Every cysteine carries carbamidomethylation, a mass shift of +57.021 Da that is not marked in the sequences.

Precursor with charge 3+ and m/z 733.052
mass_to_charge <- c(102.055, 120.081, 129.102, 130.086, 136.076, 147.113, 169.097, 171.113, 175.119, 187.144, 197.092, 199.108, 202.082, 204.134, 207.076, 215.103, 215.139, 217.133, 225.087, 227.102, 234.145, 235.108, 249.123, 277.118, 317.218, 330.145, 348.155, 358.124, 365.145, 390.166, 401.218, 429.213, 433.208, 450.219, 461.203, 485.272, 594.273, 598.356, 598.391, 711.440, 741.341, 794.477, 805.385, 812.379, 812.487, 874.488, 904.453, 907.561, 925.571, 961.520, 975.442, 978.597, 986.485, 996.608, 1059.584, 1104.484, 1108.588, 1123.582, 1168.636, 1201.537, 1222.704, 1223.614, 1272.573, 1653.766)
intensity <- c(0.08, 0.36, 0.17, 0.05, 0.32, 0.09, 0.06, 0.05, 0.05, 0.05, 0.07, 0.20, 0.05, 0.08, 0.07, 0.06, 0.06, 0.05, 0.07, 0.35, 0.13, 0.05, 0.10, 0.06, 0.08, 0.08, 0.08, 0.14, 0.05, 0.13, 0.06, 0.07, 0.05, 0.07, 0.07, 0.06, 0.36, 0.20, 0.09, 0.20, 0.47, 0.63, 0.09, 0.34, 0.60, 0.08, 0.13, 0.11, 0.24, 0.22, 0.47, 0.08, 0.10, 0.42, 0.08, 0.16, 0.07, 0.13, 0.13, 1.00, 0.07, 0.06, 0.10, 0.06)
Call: KGEVALLTIAPEYAFGSSESK
P(correct): 99%
Modified residues: none
Calculated monoisotopic mass: 2196.1314 Da
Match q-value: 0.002
Precursor neutral mass: 2196.134 Da
Residues whose order the peaks leave open: K1-A5, G16-S17, S18-E19
Identified fragments: 102.055 = imm(E), 120.081 = imm(F), 129.102 = y1-H2O, 130.086 = y1-NH3, 136.076 = imm(Y), 147.113 = y1, 169.097 = b2-NH3, 171.113 = internal-VA, 187.144 = internal-LT-CO, 199.108 = b4-NH3++, 215.139 = internal-LT, 227.102 = internal-PE, 234.145 = y2, 235.108 = internal-YA, 390.166 = internal-PEY, 450.219 = y4, 461.203 = internal-APEY, 485.272 = b5, 594.273 = y6, 598.356 = b6, 711.440 = b7, 741.341 = y7, 794.477 = b8-H2O, 812.379 = y8, 812.487 = b8, 907.561 = b9-H2O, 925.571 = b9, 975.442 = y9, 978.597 = b10-H2O, 996.608 = b10, 1104.484 = y10, 1201.537 = y11, 1222.704 = b12, 1272.573 = y12

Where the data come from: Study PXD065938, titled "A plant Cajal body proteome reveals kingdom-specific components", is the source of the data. The sample is from Nicotiana benthamiana. Recorded for this sample: material: leaf; extract: streptavidin-enriched biotinylated proteins; treatment: biotin labelling; method: Q Exactive HF, top7; pooled peak list. Digestion protease: trypsin. Charge deconvolution was applied to those fragments whose charge was readable.